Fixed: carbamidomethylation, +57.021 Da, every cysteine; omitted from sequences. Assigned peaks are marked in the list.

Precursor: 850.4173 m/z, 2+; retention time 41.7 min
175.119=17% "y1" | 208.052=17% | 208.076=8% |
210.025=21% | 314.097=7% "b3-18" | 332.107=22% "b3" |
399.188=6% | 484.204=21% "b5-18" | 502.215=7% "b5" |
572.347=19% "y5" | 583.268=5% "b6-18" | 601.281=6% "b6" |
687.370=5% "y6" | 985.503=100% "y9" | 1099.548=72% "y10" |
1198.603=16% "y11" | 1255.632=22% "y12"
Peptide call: ESDLGVNPSNDGQVIR, probability 0.99
PTMs: none | Calculated mass: 1698.8173 Da | Measured neutral mass: 1698.820 Da | Order not shown by the fragments: E1-D3, P8-N10, G12-I15

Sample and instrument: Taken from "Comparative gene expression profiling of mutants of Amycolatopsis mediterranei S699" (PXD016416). Organism of origin: Amycolatopsis mediterranei S699. Conditions of this sample: material: cells. The digest was prepared with trypsin. Instrument of acquisition: Q Exactive.